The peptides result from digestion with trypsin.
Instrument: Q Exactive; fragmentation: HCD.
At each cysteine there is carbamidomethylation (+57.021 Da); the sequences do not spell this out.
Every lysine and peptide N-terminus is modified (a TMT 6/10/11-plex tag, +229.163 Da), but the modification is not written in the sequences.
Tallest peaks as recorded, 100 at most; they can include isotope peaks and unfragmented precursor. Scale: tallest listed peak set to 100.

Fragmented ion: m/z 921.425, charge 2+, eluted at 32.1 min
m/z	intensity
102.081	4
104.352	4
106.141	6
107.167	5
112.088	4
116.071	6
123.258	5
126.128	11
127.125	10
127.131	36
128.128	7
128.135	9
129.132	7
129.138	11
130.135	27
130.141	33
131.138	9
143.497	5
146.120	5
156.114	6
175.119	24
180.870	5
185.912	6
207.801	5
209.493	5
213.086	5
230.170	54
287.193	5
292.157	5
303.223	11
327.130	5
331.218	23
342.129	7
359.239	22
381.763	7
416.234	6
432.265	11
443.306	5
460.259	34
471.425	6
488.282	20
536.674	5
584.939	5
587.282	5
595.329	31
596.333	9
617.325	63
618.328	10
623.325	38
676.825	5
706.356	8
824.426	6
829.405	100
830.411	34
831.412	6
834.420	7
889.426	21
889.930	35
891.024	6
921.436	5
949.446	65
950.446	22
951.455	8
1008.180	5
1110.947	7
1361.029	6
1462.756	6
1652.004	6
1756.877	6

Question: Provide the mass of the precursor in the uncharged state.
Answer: 1840.835 Da [(m/z − 1.00728) × 2].

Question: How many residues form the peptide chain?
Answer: 13 residues in total.

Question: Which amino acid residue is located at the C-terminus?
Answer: R, arginine.

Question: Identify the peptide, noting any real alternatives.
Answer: TEYM(ox)QDPDEEALR, probability 99%

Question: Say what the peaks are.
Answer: 112.088 is immonium R-NH3; 126.128 is reporter ion; 127.125 is reporter ion; 127.131 is reporter ion; 128.128 is reporter ion; 128.135 is reporter ion; 129.132 is reporter ion; 129.138 is reporter ion; 130.135 is reporter ion; 130.141 is reporter ion; 131.138 is reporter ion; 175.119 is y1; 213.086 is int. DP; 230.170 is tag ion; 303.223 is a1; 331.218 is b1; 342.129 is int. PDE; 359.239 is y3; 432.265 is a2; 460.259 is b2; 488.282 is y4; 595.329 is a3; 596.333 is a3 isotope; 617.325 is y5; 618.328 is y5 isotope; 623.325 is b3; 706.356 is b4-CH4SO; 829.405 is y7; 830.411 is y7 isotope; 831.412 is y7 2nd isotope; 834.420 is b5-CH4SO; 889.426 is p-CH4SO++; 889.930 is p-CH4SO++ isotope; 949.446 is b6-CH4SO; 950.446 is b6-CH4SO isotope; 951.455 is b6-CH4SO 2nd isotope

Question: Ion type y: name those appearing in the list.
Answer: y1, y3, y4, y5 and y7.